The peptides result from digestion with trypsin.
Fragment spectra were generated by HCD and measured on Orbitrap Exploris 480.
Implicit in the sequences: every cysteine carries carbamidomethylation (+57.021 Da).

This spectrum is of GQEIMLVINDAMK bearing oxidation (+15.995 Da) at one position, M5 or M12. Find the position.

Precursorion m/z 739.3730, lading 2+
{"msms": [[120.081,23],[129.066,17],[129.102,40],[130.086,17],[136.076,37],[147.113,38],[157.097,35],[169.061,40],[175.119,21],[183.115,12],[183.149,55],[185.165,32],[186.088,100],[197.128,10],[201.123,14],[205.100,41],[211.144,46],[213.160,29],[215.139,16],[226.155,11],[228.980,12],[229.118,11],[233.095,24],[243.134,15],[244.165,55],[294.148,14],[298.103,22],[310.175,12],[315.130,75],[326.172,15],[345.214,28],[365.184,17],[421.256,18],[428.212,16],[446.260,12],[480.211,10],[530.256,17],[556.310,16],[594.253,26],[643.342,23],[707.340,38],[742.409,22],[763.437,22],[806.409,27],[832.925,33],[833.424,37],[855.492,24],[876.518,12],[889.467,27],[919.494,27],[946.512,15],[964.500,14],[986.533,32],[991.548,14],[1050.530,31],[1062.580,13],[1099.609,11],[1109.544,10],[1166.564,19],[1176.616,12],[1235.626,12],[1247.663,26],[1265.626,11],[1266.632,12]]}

There is a fit between y6+ at 707.340, y7+ at 806.409 and y8+ at 919.494 and M12, and none between y6+ at 707.340, y7+ at 806.409 and y8+ at 919.494 and M5. The modification is assigned to M12: GQEIMLVINDAM[Oxidation]K.

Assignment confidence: 99%
Peaks accounted for:
ion	m/z
b2+	186.088
b3+	315.130
y1-H2O+	129.102
b2-NH3+	169.061
y6+	707.340
y1+	147.113
y9-CH4SO+	986.533
y9+	1050.530
y8+	919.494
y7+	806.409
y5+	594.253
y8-CH4SO+	855.492
y6-CH4SO+	643.342
y7-CH4SO+	742.409
b3-NH3+	298.103
y3+	365.184
y5-CH4SO+	530.256
y1-NH3+	130.086
b4+	428.212
y2+	294.148
y10-CH4SO+	1099.609
y4+	480.211